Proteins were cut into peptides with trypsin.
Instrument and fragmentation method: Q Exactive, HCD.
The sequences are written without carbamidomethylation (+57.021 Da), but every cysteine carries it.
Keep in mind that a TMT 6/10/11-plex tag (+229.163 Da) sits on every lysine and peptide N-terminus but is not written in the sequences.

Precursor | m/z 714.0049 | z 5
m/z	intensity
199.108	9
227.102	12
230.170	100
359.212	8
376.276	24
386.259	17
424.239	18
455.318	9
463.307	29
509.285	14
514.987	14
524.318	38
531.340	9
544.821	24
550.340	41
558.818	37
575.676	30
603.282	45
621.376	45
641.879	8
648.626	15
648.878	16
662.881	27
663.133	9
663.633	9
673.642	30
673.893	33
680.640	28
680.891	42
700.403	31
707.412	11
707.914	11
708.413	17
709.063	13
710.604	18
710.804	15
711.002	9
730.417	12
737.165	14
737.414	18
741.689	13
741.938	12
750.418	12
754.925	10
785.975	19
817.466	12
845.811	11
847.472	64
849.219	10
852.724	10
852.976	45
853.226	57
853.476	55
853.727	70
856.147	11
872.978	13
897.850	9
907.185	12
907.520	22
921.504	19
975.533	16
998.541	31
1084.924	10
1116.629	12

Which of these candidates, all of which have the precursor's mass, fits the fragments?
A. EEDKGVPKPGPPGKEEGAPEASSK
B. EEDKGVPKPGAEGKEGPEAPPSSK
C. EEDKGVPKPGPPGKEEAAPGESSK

Best fit: A
Match counts for b and y ions: 21 for A, 14 for B and 16 for C.

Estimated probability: 99%
Identified fragments:
- 230.170: intact tag
- 359.212: b1
- 376.276: y1
- 424.239: y6^2
- 463.307: y2
- 509.285: b5^2
- 524.318: b8^3
- 550.340: y3
- 558.818: b6^2
- 575.676: b10^3
- 603.282: b3
- 621.376: y4
- 710.604: parent-NH3^5
- 710.804: parent-NH3^5+i
- 711.002: parent-NH3^5+2i
- 750.418: y5
- 785.975: b8^2
- 817.466: y18^3
- 847.472: y6
- 872.978: y13^2
- 907.185: b18^3
- 907.520: b18^3+i
- 921.504: y14^2
- 975.533: y8
- 998.541: y16^2
- 1116.629: b6